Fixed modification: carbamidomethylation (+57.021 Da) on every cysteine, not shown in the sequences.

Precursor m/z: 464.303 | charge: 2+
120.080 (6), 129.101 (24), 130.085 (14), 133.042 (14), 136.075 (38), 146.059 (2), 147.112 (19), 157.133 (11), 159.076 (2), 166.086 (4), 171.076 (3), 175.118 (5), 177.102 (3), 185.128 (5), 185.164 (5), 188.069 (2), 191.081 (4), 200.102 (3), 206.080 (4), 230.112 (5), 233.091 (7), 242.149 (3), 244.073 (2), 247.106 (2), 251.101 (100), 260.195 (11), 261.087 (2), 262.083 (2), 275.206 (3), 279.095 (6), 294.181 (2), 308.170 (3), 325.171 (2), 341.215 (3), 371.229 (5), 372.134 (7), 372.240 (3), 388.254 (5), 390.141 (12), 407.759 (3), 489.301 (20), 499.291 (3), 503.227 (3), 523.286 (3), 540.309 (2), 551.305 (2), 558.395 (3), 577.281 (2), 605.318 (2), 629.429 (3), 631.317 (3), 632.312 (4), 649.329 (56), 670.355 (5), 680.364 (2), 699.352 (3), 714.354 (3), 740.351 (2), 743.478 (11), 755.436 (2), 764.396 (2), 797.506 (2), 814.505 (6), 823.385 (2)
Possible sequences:
1. LANAGLLKK [99%]
Molecular formula: C42H78N12O11 | Share of listed intensity explained: 22% | Bond coverage: 7 of 8 | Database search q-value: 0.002 | Organism: Caenorhabditis elegans | Observed mass: 926.591 Da | Residues the ladder does not order: G5-L6
Explained peaks: y1 at 147.112, y2 at 275.206, y5 at 558.395, y6 at 629.429, y7 at 743.478, y7 2+ at 372.240, y8 at 814.505, y8 2+ at 407.759, b2 at 185.128, b6 at 540.309, y1-H2O at 129.101, y1-NH3 at 130.085, b6-NH3 at 523.286, a2 at 157.133

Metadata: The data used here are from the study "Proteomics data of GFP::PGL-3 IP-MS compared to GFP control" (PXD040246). The sample material stems from Caenorhabditis elegans. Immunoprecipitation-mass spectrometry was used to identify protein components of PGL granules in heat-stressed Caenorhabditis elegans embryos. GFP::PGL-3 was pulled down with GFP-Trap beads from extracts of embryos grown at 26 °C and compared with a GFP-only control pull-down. Experimental condition: material: embryos; treatment: heat stress (26 °C); extract: GFP-Trap immunoprecipitation. Proteins were cut into peptides with trypsin. Spectra were recorded on Orbitrap Exploris 480 using HCD fragmentation.